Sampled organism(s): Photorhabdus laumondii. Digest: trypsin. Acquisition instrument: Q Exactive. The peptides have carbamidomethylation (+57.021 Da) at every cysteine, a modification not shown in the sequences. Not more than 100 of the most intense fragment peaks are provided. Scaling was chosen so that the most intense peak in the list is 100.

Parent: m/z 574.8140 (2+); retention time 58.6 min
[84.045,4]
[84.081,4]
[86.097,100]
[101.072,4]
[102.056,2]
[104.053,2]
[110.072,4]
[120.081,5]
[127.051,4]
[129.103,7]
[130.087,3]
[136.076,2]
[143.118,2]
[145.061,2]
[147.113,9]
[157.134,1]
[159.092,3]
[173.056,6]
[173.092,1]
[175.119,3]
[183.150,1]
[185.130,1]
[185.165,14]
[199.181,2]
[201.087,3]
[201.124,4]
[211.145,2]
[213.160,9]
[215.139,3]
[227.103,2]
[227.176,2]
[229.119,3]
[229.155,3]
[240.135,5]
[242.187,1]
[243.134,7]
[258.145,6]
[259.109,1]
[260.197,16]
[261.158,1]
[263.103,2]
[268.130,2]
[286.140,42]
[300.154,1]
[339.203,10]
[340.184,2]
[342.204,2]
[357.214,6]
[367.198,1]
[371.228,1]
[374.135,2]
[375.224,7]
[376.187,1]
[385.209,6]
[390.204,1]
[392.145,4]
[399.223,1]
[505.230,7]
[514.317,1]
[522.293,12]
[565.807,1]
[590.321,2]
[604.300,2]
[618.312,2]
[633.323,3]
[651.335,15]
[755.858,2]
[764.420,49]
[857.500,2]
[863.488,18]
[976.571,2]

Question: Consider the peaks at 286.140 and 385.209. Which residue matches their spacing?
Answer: The gap comes to 99.069. The residue that fits is valine (V), residue mass 99.068.

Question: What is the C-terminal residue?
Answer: Lysine, symbol K.

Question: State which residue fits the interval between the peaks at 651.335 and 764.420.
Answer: gap=113.085; residue=leucine or isoleucine (L/I); residue mass=113.084

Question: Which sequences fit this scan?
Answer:
#1 GDLVLEFDLK 0.99

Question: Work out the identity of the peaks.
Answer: imm L/I (86.097) | y6 (764.420) | b3 (286.140) | y7 (863.488) | y2 (260.197) | y5 (651.335) | internal-LV-CO (185.165) | y4 (522.293) | internal-LV (213.160) | y1 (147.113) | internal-LEFD (505.230) | y1-H2O (129.103) | internal-LE (243.134) | y3 (375.224) | a3 (258.145) | b2 (173.056) | b4 (385.209) | y3-H2O (357.214) | imm F (120.081) | internal-EFD (392.145) | imm K-NH3 (84.081) | internal-DL-CO (201.124) | imm E-H2O (84.045) | y5-H2O (633.323) | y1-NH3 (130.087) | internal-DL (229.119) | internal-LE-CO (215.139) | internal-EFD-H2O (374.135) | a2 (145.061) | internal-VLE (342.204) | imm E (102.056) | y8 (976.571) | b3-H2O (268.130) | internal-FD (263.103) | y2-H2O (242.187) | b4-H2O (367.198) | internal-LEF (390.204) | parent-H2O 2+ (565.807) | internal-FDL (376.187)

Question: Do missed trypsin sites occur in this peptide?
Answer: No missed sites.

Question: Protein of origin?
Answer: PTS system glucose-specific EIIA component (GPY51_03000, A0A6L9JFR7), residues 117 to 126.

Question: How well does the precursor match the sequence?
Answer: theoretical_mz=574.8135; error=+0.8 ppm.

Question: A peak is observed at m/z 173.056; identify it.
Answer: The ion observed at m/z 173.056 is b2. It represents the first 2 residues (GD), charge 1+.